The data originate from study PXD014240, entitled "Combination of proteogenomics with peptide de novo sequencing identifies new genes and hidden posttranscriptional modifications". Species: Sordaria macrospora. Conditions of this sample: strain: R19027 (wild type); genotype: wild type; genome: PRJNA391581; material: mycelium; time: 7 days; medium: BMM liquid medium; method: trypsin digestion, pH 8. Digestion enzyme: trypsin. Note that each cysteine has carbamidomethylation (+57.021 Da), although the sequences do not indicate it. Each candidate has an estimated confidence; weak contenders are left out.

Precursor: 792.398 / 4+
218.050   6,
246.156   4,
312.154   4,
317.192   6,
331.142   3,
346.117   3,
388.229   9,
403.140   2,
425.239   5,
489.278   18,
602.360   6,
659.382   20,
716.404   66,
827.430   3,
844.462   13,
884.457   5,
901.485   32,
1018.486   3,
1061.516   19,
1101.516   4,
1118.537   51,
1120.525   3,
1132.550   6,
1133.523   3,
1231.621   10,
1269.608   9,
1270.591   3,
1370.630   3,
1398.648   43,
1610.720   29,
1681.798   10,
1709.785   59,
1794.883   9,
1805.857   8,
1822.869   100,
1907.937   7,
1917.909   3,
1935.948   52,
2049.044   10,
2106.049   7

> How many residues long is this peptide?
29 amino acid residues.

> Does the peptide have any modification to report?
No, none to report.

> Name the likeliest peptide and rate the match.
RQEEINFTNHEPDVLILGCGQGGLTAAAR 0.99

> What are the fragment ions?
y2 (246.16); y3 (317.19); y4 (388.23); y5 (489.28); y6 (602.36); y7 (659.38); y8 (716.40); y9 (844.46); y10 (901.49); y11 (1061.52); y12 (1118.54); y13 (1231.62); b8 (1018.49); b10 (1269.61); b11 (1398.65); b13 (1610.72); b14 (1709.79); b15 (1822.87); b16 (1935.95); b17 (2049.04); b18 (2106.05); y9-NH3 (827.43); y10-NH3 (884.46); y12-NH3 (1101.52); b15-NH3 (1805.86); a14 (1681.80); a15 (1794.88); internal PDV (312.15); internal LGC (331.14); internal CGQ (346.12); internal GCGQ (403.14); internal PDVL (425.24)

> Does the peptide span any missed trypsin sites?
1, C-terminal to R1.